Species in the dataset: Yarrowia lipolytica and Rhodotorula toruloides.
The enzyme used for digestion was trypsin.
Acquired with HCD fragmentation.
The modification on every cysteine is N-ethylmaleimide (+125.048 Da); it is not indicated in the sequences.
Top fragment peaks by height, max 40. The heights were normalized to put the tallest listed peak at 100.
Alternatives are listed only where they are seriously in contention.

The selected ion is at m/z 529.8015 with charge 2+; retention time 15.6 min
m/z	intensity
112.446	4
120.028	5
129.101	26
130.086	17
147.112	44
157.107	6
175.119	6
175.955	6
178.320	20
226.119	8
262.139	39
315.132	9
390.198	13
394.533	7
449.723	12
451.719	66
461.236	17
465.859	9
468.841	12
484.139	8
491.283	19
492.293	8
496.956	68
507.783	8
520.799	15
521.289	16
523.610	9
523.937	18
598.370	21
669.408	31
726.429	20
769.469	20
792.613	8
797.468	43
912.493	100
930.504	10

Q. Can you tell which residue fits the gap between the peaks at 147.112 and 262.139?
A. The residue mass of aspartate (D) is 115.027, which matches the gap of 115.027.

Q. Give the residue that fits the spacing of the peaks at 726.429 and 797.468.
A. They sit 71.039 apart, and that matches alanine (A) (residue mass 71.037).

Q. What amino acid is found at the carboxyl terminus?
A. K, that is, lysine.

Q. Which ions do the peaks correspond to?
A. y1 +K at 147.11; y2 +D at 262.14; y4 +GA at 390.20; y5 +A at 461.24; b5 at 598.37; b6 +A at 669.41; b7 +G at 726.43; b8 +A at 797.47; b9 +D at 912.49; y1-H2O at 129.10; y1-NH3 at 130.09; a8 at 769.47; precursor-H2O++ at 520.80; precursor-NH3++ at 521.29; int AGAD at 315.13

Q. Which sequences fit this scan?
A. RLQTVAGADK [98%]

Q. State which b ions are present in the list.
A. b5, b6, b7, b8 and b9.

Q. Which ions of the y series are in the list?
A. y1, y2, y4 and y5.